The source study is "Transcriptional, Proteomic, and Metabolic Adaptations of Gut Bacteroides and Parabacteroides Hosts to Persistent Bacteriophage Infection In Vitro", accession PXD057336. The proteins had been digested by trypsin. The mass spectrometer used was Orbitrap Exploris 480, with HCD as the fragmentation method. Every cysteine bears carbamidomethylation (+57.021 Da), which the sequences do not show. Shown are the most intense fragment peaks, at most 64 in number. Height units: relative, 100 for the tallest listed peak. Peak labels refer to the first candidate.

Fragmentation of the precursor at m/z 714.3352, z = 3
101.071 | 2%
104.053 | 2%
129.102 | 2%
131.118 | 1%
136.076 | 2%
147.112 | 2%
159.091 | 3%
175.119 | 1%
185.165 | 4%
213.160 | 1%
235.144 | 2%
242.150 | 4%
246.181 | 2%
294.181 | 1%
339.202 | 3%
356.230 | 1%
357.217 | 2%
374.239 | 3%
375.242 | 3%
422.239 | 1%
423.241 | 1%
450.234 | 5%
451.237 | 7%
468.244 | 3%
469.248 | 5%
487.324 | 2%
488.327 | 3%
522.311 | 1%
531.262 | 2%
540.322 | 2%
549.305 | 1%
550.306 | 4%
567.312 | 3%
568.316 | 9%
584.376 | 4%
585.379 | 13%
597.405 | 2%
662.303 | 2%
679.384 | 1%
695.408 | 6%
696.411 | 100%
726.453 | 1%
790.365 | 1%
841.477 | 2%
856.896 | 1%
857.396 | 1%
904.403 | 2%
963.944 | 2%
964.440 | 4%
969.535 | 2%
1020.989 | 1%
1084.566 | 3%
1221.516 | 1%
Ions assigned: 175.119 -> y1 +R; 531.262 -> y4 +NQN; 662.303 -> y5 +M; 790.365 -> y6 +Q; 904.403 -> y7 +N; 1221.516 -> y10 +GME; 235.144 -> a2; 101.071 -> immonium Q; 104.053 -> immonium M; 136.076 -> immonium Y
Sequence: VYNDTTLLGMENQMNQNR (confidence 90%)
Modifications: none | Elemental formula: C87H141N27O32S2 | Calculated monoisotopic mass: 2139.9677 Da | Precursor error: +7.5 ppm | Share of listed intensity explained: 8% | Neutral mass: 2139.984 Da